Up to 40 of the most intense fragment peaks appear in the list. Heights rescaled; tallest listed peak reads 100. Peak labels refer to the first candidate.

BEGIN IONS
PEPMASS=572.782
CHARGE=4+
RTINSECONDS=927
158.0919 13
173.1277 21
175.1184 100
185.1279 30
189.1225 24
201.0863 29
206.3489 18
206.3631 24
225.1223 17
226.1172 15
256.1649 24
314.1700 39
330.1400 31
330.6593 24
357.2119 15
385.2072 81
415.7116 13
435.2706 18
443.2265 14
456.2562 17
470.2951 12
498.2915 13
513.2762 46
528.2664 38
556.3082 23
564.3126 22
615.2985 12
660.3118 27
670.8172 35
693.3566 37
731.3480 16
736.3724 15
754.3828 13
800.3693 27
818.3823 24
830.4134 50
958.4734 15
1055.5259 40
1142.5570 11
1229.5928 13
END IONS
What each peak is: 175.1184 is y1; 435.2706 is y3; 564.3126 is y4; 693.3566 is y5; 830.4134 is y6; 415.7116 is y6²⁺; 958.4734 is y7; 1055.5259 is y8; 528.2664 is y8²⁺; 1142.5570 is y9; 1229.5928 is y10; 615.2985 is y10²⁺; 513.2762 is b4; 660.3118 is b5; 330.6593 is b5²⁺; 731.3480 is b6; 818.3823 is b7; 158.0919 is y1-NH3; 670.8172 is y11-NH3²⁺; 754.3828 is b7-CH4SO; 800.3693 is b7-H2O; 226.1172 is internal PQ
Match: IRENM[Oxidation]ASLQSSPQHQ[Deamidated]ELFR 99%
Chemical formula: C96H154N30O33S
Calculated monoisotopic mass: 2287.1015 Da
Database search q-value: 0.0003
Protein: Very long-chain specific acyl-CoA dehydrogenase, mitochondrial (Acadvl, P50544)
Residues: 615-633
Protein's organism: Mus musculus
Order not shown by the fragments: I1-N4, L8-Q9, L17-F18

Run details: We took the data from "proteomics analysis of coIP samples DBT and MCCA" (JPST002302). Biological source: Mus musculus. The sample: genotype: wild type; treatment: IgG control pull-down. The protease here was trypsin. MS2 spectra: HCD, acquired on Q Exactive.